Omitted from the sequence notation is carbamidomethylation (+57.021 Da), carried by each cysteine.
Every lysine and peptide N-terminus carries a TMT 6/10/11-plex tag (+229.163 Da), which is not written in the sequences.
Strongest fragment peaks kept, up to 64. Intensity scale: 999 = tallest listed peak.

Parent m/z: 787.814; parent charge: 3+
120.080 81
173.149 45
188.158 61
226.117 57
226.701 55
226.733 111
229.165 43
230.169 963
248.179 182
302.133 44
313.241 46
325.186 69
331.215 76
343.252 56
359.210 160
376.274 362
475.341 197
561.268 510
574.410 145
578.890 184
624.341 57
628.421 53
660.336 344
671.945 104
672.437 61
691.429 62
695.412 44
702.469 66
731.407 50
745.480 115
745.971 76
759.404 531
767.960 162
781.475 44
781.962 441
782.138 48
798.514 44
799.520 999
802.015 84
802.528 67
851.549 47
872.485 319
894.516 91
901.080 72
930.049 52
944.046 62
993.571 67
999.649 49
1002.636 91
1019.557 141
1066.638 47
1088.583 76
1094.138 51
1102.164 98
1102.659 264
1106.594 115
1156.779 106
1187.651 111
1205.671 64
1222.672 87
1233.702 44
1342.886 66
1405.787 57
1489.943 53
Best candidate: ESDVVIFSVKPQVVK, very strong, 99%
Modifications: only the fixed ones
Formula: C101[13C]12H188N21[15N]3O29
Theoretical neutral mass: 2360.4288 Da
Intensity explained: 80%
Measured neutral mass: 2360.420 Da
Annotation: 376.274 y1, 475.341 y2, 574.410 y3, 702.469 y4, 799.520 y5, 1156.779 y6, 578.890 y6^2, 628.421 y7^2, 1342.886 y8, 671.945 y8^2, 1489.943 y9, 745.480 y9^2, 802.015 y10^2, 851.549 y11^2, 901.080 y12^2, 359.210 b1, 561.268 b3, 660.336 b4, 759.404 b5, 872.485 b6, 1019.557 b7, 1106.594 b8, 1205.671 b9, 781.962 b10^2, 894.516 b12^2, 944.046 b13^2, 993.571 b14^2, 1088.583 b8-H2O, 1187.651 b9-H2O, 331.215 a1, 731.407 a5, 782.138 precursor-NH3^3, 226.117 int PQ, 302.133 int SDV, 325.186 int PQV, 691.429 int FSVK, 120.080 immonium F, 230.169 whole tag, 672.437 y8^2 iso1, 745.971 y9^2 iso1, 802.528 y10^2 iso1

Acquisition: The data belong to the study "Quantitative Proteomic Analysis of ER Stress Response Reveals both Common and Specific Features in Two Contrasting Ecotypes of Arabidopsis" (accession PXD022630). The sample derives from Arabidopsis thaliana. Digestion was done with trypsin. Recorded with HCD fragmentation (instrument: Q Exactive).